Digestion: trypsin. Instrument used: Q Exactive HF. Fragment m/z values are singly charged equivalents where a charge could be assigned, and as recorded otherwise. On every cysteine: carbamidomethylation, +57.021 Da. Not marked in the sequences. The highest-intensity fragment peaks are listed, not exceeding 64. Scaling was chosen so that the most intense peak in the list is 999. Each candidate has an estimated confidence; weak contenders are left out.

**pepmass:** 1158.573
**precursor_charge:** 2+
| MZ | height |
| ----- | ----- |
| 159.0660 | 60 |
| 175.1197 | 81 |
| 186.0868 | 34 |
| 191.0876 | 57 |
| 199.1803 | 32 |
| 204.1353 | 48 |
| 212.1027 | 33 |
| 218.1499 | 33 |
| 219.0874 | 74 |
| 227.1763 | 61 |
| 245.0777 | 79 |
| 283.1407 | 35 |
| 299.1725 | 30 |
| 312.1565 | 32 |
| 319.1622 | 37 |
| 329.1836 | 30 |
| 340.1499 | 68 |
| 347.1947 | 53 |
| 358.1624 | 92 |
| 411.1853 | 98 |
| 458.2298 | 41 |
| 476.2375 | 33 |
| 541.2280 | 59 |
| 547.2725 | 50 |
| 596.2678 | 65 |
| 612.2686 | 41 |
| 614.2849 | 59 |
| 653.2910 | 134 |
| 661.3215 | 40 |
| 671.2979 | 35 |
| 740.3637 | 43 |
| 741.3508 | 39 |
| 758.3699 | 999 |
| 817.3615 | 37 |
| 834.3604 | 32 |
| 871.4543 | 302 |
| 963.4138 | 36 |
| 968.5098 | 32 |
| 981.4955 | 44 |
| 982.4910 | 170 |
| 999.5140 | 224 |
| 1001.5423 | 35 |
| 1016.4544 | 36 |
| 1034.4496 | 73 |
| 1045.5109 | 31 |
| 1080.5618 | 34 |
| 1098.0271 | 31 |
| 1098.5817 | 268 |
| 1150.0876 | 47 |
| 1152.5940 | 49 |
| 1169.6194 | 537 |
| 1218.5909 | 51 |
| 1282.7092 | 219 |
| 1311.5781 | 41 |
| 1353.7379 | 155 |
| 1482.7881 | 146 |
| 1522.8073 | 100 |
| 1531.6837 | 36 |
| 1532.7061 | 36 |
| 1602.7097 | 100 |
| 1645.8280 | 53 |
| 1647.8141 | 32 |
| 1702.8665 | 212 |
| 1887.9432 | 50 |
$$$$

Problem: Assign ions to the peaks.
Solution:
- 218.1499: y2
- 347.1947: y3
- 476.2375: y4
- 547.2725: y5
- 661.3215: y6
- 758.3699: y7
- 871.4543: y8
- 999.5140: y9
- 1098.5817: y10
- 1169.6194: y11
- 1282.7092: y12
- 1353.7379: y13
- 1482.7881: y14
- 1645.8280: y15
- 1702.8665: y16
- 1887.9432: y18
- 245.0777: b2
- 358.1624: b3
- 614.2849: b6
- 671.2979: b7
- 834.3604: b8
- 963.4138: b9
- 1034.4496: b10
- 329.1836: y3-H2O
- 458.2298: y4-H2O
- 740.3637: y7-H2O
- 741.3508: y7-NH3
- 981.4955: y9-H2O
- 982.4910: y9-NH3
- 1080.5618: y10-H2O
- 1152.5940: y11-NH3
- 340.1499: b3-H2O
- 411.1853: b4-H2O
- 596.2678: b6-H2O
- 653.2910: b7-H2O
- 186.0868: internal GQ
- 212.1027: internal PN
- 283.1407: internal PNA
- 299.1725: internal AVQ
- 541.2280: internal PNAEE
- 612.2686: internal PNAEEA

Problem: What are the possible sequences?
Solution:
#1 EDLAGQGYEAIAVQLPNAEEAK | 99%

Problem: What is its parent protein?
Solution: 3-dehydroquinate synthase (aroB1, A0ABY3ZCV8), residues 59 to 80.